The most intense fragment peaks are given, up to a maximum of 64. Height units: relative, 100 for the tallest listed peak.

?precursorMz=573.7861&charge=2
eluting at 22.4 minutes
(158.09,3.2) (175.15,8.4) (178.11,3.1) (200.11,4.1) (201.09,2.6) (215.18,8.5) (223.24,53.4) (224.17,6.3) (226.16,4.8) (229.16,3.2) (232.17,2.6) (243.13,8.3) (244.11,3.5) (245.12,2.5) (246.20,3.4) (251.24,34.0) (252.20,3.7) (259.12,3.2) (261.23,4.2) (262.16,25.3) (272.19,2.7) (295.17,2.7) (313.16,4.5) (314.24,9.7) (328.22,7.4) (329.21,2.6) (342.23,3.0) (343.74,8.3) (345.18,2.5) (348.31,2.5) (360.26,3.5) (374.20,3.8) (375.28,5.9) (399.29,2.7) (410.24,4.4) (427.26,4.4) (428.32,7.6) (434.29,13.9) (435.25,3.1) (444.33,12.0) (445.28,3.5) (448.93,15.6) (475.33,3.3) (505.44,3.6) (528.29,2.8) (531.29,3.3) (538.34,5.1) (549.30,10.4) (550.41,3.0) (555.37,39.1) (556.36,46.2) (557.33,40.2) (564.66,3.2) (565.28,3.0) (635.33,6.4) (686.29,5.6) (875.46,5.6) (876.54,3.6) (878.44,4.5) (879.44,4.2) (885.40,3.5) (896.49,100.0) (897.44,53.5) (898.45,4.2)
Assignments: y1 = 175.15, a2 = 223.24, b2 = 251.24, y2 = 262.16, y6(2+) = 343.74, b3 = 348.31, y3-NH3 = 360.26, y4 = 434.29, y4 isotope = 435.25, b4-NH3 = 444.33, b4-NH3 isotope = 445.28, y8(2+) = 448.93, y5-H2O = 531.29, y5 = 549.30, y5 isotope = 550.41, y6 = 686.29, y8-H2O = 878.44, b8 = 885.40, y8 = 896.49, y8 isotope = 897.44
Best hit: HIPLHN[Deamidated]GDSR [98%]
PTMs: deamidation on N6 | Share of listed intensity explained: 55% | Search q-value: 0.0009 | Residues whose order the peaks leave open: H1-I2, G7-D8

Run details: Sample details: organism: enrichment culture (Acetobacterium wieringae and Comamonas sp.); material: cells; medium: H2/bicarbonate minimal medium; treatment: no isoprene; time: 10 days. Protease used: trypsin. Mass spectrometer Orbitrap Fusion Lumos, fragmentation HCD. MS2 resolution: low (0.5 m/z tolerance).